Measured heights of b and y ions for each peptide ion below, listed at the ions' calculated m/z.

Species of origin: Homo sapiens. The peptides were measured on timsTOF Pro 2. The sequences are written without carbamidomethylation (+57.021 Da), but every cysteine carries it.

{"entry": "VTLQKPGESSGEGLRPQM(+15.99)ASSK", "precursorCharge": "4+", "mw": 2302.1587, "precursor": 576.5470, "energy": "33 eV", "mass_to_charge": [321.177, 392.214, 545.787, 570.361, 638.819, 682.335, 692.359, 725.851, 764.361, 790.373, 818.883, 867.410, 920.462, 931.457], "abundance": [282, 346, 313, 235, 245, 265, 209, 262, 310, 199, 278, 999, 325, 477], "assignment": ["y3", "y4", "y10^2", "b5", "y12^2", "y13^2", "b14^2", "y14^2", "y7", "y15^2", "y16^2", "y17^2", "y8", "y18^2"]}

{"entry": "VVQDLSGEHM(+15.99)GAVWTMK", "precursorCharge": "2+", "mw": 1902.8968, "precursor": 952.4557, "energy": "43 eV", "mass_to_charge": [379.201, 442.230, 555.314, 565.280, 792.407, 828.410, 939.443, 965.469, 1112.504, 1462.682], "abundance": [892, 993, 600, 936, 221, 771, 999, 778, 512, 354], "assignment": ["y3", "b4", "b5", "y4", "y7", "b8", "y8", "b9", "b10", "y13"]}

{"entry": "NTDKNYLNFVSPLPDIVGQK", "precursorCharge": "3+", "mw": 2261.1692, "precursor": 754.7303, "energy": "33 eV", "mass_to_charge": [275.171, 332.193, 378.716, 431.261, 482.230, 483.785, 527.301, 555.764, 573.263, 576.835, 605.299, 648.815, 650.369, 659.372, 697.341, 736.326, 756.425, 849.410, 963.453, 966.533, 966.562, 994.510, 1053.594, 1058.539, 1110.521, 1152.662, 1209.590], "abundance": [400, 447, 397, 549, 440, 974, 605, 704, 289, 226, 537, 410, 329, 332, 630, 301, 459, 354, 301, 168, 999, 338, 803, 434, 93, 220, 310], "assignment": ["y2", "y3", "y7^2", "y4", "b8^2", "y9^2", "y10^2", "b9^2", "b5", "y11^2", "b10^2", "b11^2", "y12^2", "y6", "b12^2", "b6", "y7", "b7", "b8", "y17^2", "y9", "b18^2", "y10", "b19^2", "b9", "y11", "b10"]}

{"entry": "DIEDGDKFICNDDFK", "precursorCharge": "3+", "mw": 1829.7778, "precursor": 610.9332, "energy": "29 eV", "mass_to_charge": [229.118, 294.181, 399.658, 456.200, 473.188, 524.235, 593.782, 638.278, 651.295, 679.806, 737.319, 773.331, 798.309, 801.841, 911.393, 1033.484, 1058.461], "abundance": [203, 262, 304, 328, 227, 177, 310, 520, 16, 385, 225, 149, 177, 999, 148, 167, 171], "assignment": ["b2", "y2", "y6^2", "y7^2", "b4", "y4", "y9^2", "y5", "y10^2", "y11^2", "y12^2", "b7", "y6", "y13^2", "y7", "b9", "y8"]}

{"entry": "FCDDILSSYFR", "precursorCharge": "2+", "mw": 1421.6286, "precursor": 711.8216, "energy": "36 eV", "mass_to_charge": [322.187, 485.251, 538.160, 572.283, 659.315, 772.399, 885.483, 1000.510, 1115.537, 1275.567], "abundance": [444, 311, 401, 559, 999, 295, 322, 39, 570, 425], "assignment": ["y2", "y3", "b4", "y4", "y5", "y6", "y7", "y8", "y9", "y10"]}

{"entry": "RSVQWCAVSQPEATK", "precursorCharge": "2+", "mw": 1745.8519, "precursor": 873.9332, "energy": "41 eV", "mass_to_charge": [471.267, 545.293, 760.384, 817.377, 888.414, 987.483, 1074.515, 1202.573], "abundance": [826, 999, 677, 388, 330, 925, 223, 380], "assignment": ["b4", "y5", "y7", "b6", "b7", "b8", "b9", "b10"]}

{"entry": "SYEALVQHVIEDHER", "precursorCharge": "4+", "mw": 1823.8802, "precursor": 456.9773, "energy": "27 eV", "mass_to_charge": [380.145, 441.220, 517.754, 556.247, 581.784, 631.318, 663.335, 685.290, 687.860, 723.378, 798.374, 897.442, 1034.501], "abundance": [388, 586, 766, 556, 530, 314, 276, 637, 999, 560, 577, 534, 301], "assignment": ["b3", "y3", "y8^2", "y4", "y9^2", "y10^2", "b6", "y5", "y11^2", "y12^2", "y6", "y7", "y8"]}

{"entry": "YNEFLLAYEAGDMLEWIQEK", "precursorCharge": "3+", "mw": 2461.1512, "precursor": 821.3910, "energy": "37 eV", "mass_to_charge": [276.155, 404.214, 407.156, 473.256, 517.298, 538.776, 554.225, 660.319, 667.309, 703.377, 724.840, 780.393, 806.372, 832.420, 841.890, 851.430, 945.504, 1014.493, 1076.544, 1143.536, 1191.571, 1248.593, 1319.630, 1386.621, 1448.673, 1517.662], "abundance": [483, 519, 415, 510, 483, 532, 270, 403, 218, 867, 532, 630, 538, 999, 578, 532, 320, 307, 270, 197, 317, 283, 160, 295, 258, 390], "assignment": ["y2", "y3", "b3", "y7^2", "y4", "y8^2", "b4", "y11^2", "b5", "y5", "y12^2", "b6", "y13^2", "y6", "y14^2", "b7", "y7", "b8", "y8", "b9", "y9", "y10", "y11", "b12", "y12", "b13"]}

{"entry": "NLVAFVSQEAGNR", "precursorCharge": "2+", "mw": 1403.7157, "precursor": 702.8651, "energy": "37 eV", "mass_to_charge": [228.134, 327.203, 346.183, 398.240, 417.220, 545.308, 546.263, 644.377, 674.322, 761.354, 860.422, 1007.490, 1078.528, 1177.596], "abundance": [632, 995, 546, 427, 500, 427, 606, 474, 999, 636, 363, 615, 606, 359], "assignment": ["b2", "b3", "y3", "b4", "y4", "b5", "y5", "b6", "y6", "y7", "y8", "y9", "y10", "y11"]}